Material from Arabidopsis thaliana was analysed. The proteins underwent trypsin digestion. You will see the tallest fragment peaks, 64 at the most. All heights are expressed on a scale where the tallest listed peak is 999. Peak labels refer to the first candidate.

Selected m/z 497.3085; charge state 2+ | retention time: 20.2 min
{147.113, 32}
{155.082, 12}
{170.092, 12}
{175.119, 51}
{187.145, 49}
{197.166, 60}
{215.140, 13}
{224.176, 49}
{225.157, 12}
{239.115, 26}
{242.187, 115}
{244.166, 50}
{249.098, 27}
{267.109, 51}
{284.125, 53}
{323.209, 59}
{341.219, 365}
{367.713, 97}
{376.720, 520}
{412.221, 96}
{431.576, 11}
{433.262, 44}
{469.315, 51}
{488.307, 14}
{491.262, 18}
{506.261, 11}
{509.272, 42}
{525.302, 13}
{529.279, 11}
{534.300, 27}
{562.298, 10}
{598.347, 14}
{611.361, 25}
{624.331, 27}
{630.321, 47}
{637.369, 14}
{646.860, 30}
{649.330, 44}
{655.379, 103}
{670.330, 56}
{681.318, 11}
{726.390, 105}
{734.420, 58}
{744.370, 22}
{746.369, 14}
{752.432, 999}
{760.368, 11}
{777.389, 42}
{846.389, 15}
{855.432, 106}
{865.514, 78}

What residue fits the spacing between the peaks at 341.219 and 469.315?
Difference 128.096, in line with lysine (K) (residue mass 128.095).

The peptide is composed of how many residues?
The peptide has 9 residues.

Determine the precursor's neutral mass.
992.602 Da, i.e. (m/z − 1.00728) × 2.

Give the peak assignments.
  147.113 y1 +K
  244.166 y2 +P
  341.219 y3 +P
  469.315 y4 +K
  655.379 y6 +GE
  752.432 y7 +P
  376.720 y7 2+
  865.514 y8 +L
  433.262 y8 2+
  242.187 b2 +KL
  525.302 b5 +PGE
  323.209 y3-H2O
  637.369 y6-H2O
  734.420 y7-H2O
  367.713 y7-H2O 2+
  224.176 b2-H2O
  225.157 b2-NH3
  488.307 parent-H2O 2+
  155.082 int(PG)
  284.125 int(PGE)
  412.221 int(PGEK)
  509.272 int(PGEKP)

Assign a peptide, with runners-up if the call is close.
KLPGEKPPK 99%

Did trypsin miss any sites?
1 found, after K1.

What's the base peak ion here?
Peak m/z 752.432 -> y7: the last 7 residues (PGEKPPK), charge 1+.

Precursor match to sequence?
Using the theoretical m/z of 497.3082, one obtains an error of +0.6 ppm.

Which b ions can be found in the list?
b2 and b5.